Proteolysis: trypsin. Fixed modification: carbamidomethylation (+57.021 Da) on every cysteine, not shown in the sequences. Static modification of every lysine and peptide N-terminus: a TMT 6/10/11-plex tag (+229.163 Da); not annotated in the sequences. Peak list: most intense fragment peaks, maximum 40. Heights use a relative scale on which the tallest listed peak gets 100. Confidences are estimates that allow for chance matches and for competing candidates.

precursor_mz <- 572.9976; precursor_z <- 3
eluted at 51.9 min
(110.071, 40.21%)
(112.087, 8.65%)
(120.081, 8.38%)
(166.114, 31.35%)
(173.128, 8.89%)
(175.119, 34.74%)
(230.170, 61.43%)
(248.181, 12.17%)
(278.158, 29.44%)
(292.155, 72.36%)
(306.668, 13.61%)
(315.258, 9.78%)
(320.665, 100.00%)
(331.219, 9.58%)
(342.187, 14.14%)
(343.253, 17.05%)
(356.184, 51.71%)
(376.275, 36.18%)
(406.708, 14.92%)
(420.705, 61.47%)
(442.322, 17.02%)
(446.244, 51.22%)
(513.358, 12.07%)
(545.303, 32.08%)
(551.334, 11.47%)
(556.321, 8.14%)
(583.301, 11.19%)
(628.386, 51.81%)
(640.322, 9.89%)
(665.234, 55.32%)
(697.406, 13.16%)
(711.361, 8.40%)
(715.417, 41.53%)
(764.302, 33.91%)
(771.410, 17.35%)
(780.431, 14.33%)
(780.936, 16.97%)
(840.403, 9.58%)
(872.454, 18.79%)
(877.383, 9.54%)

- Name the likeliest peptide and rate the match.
  LVADSITSQLERR
ID confidence: 99%

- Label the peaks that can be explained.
  175.119 = y1, 331.219 = y2, 166.114 = y2^2, 545.303 = y9^2, 343.253 = b1, 442.322 = b2, 513.358 = b3, 628.386 = b4, 715.417 = b5, 556.321 = y4-NH3, 771.410 = y6-NH3, 872.454 = y7-NH3, 697.406 = b5-H2O, 315.258 = a1, 112.087 = imm(R-NH3), 230.170 = cleaved tag

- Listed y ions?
  y1, y2 and y9.

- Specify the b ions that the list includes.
  b1, b2, b3, b4 and b5.